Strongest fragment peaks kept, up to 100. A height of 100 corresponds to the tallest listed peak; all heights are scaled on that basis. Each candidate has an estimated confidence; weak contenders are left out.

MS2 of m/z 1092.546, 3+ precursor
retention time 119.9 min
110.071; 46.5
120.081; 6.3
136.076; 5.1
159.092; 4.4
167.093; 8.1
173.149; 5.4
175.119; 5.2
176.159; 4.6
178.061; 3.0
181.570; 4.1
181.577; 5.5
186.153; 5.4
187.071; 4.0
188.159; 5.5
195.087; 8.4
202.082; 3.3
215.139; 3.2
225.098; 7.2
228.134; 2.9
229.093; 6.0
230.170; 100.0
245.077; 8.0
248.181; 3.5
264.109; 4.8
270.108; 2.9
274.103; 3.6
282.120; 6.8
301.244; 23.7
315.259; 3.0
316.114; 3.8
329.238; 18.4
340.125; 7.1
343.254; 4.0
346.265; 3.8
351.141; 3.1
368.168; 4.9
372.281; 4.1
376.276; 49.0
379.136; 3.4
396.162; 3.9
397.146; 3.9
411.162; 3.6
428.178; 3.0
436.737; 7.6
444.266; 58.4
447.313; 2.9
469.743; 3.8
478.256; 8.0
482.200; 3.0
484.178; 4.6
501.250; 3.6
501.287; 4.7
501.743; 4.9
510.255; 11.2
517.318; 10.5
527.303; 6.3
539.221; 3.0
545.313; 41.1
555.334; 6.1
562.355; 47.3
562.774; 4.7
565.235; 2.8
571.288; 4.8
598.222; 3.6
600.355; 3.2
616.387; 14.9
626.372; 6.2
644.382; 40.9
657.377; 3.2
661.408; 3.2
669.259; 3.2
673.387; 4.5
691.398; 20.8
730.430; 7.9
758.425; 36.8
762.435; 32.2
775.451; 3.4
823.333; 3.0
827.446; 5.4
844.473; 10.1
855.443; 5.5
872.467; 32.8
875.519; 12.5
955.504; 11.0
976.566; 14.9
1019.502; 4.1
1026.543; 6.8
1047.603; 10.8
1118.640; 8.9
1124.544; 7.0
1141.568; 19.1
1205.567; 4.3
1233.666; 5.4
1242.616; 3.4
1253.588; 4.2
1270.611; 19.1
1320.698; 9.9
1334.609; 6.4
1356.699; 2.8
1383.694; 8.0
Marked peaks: 376.28 (y1), 562.36 (y2), 691.40 (y3), 762.44 (y4), 875.52 (y5), 976.57 (y6), 1047.60 (y7), 1118.64 (y8), 1233.67 (y9), 1320.70 (y10), 329.24 (b1), 444.27 (b2), 545.31 (b3), 644.38 (b4), 758.43 (b5), 872.47 (b6), 1019.50 (b7), 1205.57 (b9), 1334.61 (b10), 673.39 (y3-H2O), 527.30 (b3-H2O), 626.37 (b4-H2O), 855.44 (b6-NH3), 955.50 (b7-CH4SO), 1026.54 (b8-CH4SO), 1141.57 (b9-CH4SO), 1270.61 (b10-CH4SO), 1383.69 (b11-CH4SO), 301.24 (a1), 517.32 (a3), 616.39 (a4), 730.43 (a5), 844.47 (a6), 167.09 (GH-CO internal), 187.07 (AD internal), 195.09 (GH internal), 202.08 (NS internal), 215.14 (TI internal), 225.10 (HS internal), 228.13 (IN internal), 229.09 (NN internal), 245.08 (DE internal), 264.11 (SGH-H2O internal), 274.10 (SDA internal), 282.12 (SGH internal), 316.11 (ADE internal), 340.13 (HSD internal), 396.16 (NSGH internal), 397.15 (GHSD internal), 411.16 (HSDA internal), 110.07 (immonium H), 159.09 (immonium W), 230.17 (whole tag)
Suggested sequence: [TMT6plex]-VDTVNNM[Oxidation]ADELINSGHSDAATIAEWK[TMT6plex]
Match probability: 0.99
Other contenders: none found
PTMs: a TMT 6/10/11-plex tag on the N-terminus, oxidation on M7 and a TMT 6/10/11-plex tag on K26
Chemical formula: C134[13C]8H225N35[15N]2O49S
Monoisotopic mass: 3274.6182 Da
Bond coverage: 19 of 25
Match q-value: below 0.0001
Source protein: Spectrin beta chain, non-erythrocytic 1 (Sptbn1, Q62261)
Protein positions: 1755-1780
Organism: Mus musculus
Precursor neutral mass: 3274.616 Da
Order taken from the database: A8-D9, L11-H16

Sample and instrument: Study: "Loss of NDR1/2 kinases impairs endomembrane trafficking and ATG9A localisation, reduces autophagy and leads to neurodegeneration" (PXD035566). The sample originates from Mus musculus. Experimental condition: strain: C57BL/6J background; material: hippocampus; time: postnatal day 20; extract: total proteome (phospho-enrichment flow-through), high-pH reversed-phase fraction; tmt mix: 5 control and 5 Ndr1/2 double knockout hippocampi; fraction: high-pH fraction 4. Peptides were generated by digestion with trypsin. Note that the data were acquired on Orbitrap Eclipse with HCD fragmentation.